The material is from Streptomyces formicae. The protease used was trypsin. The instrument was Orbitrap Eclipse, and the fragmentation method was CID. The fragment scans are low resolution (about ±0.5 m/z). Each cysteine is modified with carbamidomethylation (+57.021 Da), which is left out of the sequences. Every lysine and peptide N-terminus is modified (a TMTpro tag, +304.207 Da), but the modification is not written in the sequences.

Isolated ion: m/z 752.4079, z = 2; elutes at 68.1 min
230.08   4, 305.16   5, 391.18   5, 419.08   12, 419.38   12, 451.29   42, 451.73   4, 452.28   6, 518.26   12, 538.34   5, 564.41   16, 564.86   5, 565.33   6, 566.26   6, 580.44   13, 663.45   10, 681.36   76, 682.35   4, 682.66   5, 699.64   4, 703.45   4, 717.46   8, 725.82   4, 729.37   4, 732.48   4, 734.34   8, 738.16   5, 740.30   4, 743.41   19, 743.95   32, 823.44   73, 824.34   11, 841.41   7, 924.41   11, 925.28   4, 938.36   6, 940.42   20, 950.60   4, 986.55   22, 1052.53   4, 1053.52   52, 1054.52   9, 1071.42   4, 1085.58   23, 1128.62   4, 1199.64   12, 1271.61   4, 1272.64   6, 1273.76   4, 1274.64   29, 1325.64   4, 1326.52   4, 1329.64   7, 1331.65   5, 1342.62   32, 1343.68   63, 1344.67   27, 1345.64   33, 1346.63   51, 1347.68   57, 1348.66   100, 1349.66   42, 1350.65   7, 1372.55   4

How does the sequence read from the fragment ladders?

For precursor m/z 752.4079 and charge 2+: neutral mass 1502.801 Da.

y ladder as read from the C-terminus, with water plus a proton (19.018) as the base:
y1 451.29: +432.27 = K(+304.21)
y2 580.44: +129.15 = E
y4 823.44: +243.00 = maybe D + Q, or E + N, or G + W, or R + S; order not shown
y5 938.36: +114.92 = D
y6 1085.58: +147.22 = F
Step from the final y ion to the whole peptide (MH+): 418.23 = N with the terminal +304.21

b series read N-terminus first; origin at a proton (1.007):
b1 419.38: +418.37 = N with the terminal +304.21
b2 566.26: +146.88 = F
b3 681.36: +115.10 = D
b5 924.41: +243.05 = maybe D + Q, or E + N, or G + W, or R + S; order not shown
b6 1053.52: +129.11 = E
Last b -> MH+ - H2O (whole peptide): 432.28 = K(+304.21)

Together the steps give NFD[243.05]EK, with each open stretch written as its mass.

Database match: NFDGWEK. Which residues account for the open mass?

243.05: GW, 243.101 by calculation
The whole peptide comes to 1502.801 Da, against 1502.801 measured.

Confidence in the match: firm
Peaks accounted for: 391.18: a1; 419.38: b1; 451.29: y1; 538.34: a2; 566.26: b2; 580.44: y2; 663.45: b3-H2O; 681.36: b3; 682.35: b3 isotope; 743.41: p-H2O^2; 823.44: y4; 824.34: y4 isotope; 924.41: b5; 925.28: b5 isotope; 938.36: y5; 1053.52: b6; 1054.52: b6 isotope; 1085.58: y6